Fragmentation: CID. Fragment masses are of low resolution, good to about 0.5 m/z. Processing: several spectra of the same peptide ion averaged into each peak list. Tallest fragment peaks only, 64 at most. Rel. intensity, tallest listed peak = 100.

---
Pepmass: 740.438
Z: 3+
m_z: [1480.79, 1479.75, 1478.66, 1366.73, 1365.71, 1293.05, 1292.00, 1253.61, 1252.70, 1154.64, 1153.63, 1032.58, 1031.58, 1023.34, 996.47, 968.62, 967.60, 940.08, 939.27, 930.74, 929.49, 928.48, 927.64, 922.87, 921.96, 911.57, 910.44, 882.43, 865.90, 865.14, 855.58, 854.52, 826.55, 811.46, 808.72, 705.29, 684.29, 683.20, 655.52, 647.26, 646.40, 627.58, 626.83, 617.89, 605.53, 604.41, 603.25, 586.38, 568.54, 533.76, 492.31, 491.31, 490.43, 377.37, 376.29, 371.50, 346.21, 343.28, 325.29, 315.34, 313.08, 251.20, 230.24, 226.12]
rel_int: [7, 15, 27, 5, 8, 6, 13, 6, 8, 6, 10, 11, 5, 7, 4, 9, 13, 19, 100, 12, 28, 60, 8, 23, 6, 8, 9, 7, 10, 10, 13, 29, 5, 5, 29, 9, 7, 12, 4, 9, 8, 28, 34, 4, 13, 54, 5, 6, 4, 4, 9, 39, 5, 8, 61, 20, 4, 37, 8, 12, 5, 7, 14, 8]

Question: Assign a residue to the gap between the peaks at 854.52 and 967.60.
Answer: The observed gap, 113.08, agrees with the residue mass of leucine or isoleucine (L/I), 113.08.

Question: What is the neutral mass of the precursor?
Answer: 2218.292 Da, the result of (m/z minus 1.00728) times 3.

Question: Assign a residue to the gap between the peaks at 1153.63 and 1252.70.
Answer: The residue matching the gap of 99.07 is valine (V), residue mass 99.07.

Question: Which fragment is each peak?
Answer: 315.34 -> a1, 343.28 -> b1, 371.50 -> y4++, 376.29 -> y1, 377.37 -> y1 13C, 491.31 -> y2, 492.31 -> y2 13C, 533.76 -> y7++, 586.38 -> y3-H2O, 604.41 -> y3, 605.53 -> y3 13C, 617.89 -> b9-H2O++, 626.83 -> b9++, 646.40 -> y9++, 655.52 -> b4, 683.20 -> b10++, 808.72 -> b12++, 826.55 -> y12++, 854.52 -> y5, 855.58 -> y5 13C, 865.14 -> b13++, 910.44 -> b6-H2O, 922.87 -> b14++, 928.48 -> b6, 929.49 -> b6 13C, 939.27 -> y14++, 967.60 -> y6, 968.62 -> y6 13C, 1153.63 -> b8, 1154.64 -> b8 13C, 1252.70 -> b9, 1253.61 -> b9 13C, 1365.71 -> b10, 1366.73 -> b10 13C

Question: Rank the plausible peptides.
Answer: (tmt)-IPQSC(cam)LPQVLLHLDK(tmt) (near certain, 99%)

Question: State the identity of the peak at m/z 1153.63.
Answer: The ion at m/z 1153.63 is b8, corresponding to the first 8 residues (IPQSCLPQ), charge 1+.

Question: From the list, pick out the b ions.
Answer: b1, b4, b6, b8, b9, b10, b12, b13 and b14.